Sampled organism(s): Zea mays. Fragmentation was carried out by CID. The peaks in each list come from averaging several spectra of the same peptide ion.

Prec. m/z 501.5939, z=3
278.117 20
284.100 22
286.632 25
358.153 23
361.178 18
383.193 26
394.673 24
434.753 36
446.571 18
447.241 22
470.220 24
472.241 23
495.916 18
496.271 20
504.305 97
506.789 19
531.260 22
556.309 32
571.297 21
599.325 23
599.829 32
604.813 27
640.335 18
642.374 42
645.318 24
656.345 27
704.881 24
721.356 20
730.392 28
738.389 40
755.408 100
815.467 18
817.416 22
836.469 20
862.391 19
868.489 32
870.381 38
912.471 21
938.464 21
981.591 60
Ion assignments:
- 504.305: y4
- 755.408: y6 +NH
- 868.489: y7 +L
- 434.753: y7++
- 981.591: y8 +L
- 599.325: y10++ +SE
- 862.391: b8
- 738.389: y6-NH3
- 278.117: a3
- 495.916: precursor-NH3+++
- 599.829: y10++ isotope
Peptide call: M(+15.99)SASELLNHPFLK - almost certain, 99%
Molecular formula: C67H107N17O20S; Theoretical neutral mass: 1501.7599 Da; Explained intensity: 41%; Cleavages seen: 6 of 12; Residues whose order the peaks leave open: M1-A3, S4-E5, P10-K13